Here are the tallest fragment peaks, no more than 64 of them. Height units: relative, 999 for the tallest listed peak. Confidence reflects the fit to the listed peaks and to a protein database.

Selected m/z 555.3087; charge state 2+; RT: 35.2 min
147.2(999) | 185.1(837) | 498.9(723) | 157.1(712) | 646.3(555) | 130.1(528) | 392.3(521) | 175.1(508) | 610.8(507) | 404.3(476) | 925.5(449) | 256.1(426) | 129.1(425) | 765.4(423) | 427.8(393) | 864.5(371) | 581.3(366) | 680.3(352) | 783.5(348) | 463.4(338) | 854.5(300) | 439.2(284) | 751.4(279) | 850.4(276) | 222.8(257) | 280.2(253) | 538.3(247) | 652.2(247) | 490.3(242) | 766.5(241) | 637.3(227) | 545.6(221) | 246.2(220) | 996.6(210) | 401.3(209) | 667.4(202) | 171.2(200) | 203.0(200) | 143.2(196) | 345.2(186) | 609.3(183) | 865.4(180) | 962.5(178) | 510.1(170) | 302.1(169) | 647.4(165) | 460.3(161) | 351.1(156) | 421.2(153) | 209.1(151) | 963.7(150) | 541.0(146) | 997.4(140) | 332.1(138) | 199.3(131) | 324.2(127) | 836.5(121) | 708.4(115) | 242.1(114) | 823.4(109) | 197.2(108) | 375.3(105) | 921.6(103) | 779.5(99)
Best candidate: IAAAHWDVVK (secure)
Mods: none; Chemical formula: C52H80N14O13; Calculated monoisotopic mass: 1108.6029 Da; Precursor mass error: -0.1 ppm; Cleavages seen: 9 of 9; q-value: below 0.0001; Protein match: PgPepO oligopeptidase Metallo peptidase MEROPS family M13 (MSMEI_0227, I7FCS2); Neutral mass: 1108.603 Da
Annotated peaks:
* 129.1 = y1-H2O
* 147.2 = y1
* 157.1 = a2
* 185.1 = b2
* 246.2 = y2
* 256.1 = b3
* 345.2 = y3
* 392.3 = y6++
* 427.8 = y7++
* 460.3 = y4
* 463.4 = y8++
* 498.9 = y9++
* 646.3 = y5
* 647.4 = y5 M+1
* 765.4 = b7
* 766.5 = b7 M+1
* 783.5 = y6
* 836.5 = y7-H2O or a8
* 854.5 = y7
* 864.5 = b8
* 865.4 = b8 M+1
* 925.5 = y8
* 996.6 = y9
* 997.4 = y9 M+1

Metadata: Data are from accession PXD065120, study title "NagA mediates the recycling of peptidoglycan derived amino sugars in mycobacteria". The sample was taken from Mycolicibacterium smegmatis. Enzymatic digestion was performed using trypsin. Which instrument? Orbitrap Fusion. Expect fragment mass errors of up to 0.5 m/z.